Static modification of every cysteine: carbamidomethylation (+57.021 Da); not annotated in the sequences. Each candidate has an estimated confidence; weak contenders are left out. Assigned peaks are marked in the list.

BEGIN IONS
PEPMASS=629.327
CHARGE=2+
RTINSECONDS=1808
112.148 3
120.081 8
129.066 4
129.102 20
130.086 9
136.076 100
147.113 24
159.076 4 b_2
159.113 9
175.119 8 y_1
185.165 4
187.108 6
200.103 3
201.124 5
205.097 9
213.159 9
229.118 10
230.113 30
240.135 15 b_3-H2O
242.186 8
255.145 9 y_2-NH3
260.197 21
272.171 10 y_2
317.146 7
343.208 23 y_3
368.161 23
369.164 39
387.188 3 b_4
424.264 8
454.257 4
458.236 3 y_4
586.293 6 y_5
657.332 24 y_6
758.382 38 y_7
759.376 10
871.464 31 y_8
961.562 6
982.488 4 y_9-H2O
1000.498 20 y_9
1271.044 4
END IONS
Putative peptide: ASVELTAQDAPR, near certain, 99%
Modifications: none
Elemental formula: C52H88N16O20
Calculated mass: 1256.6361 Da
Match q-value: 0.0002
Source protein: Ribonucleoside-diphosphate reductase (nrdA, S6A803)
Location: 186-197
Order taken from the database: A1-S2

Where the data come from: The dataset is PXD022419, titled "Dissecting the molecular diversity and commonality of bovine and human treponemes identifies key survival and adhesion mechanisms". Recorded for this sample: organism: Treponema pedis; material: cell pellet. Digestion enzyme: trypsin. Mass spectrometer: Q Exactive.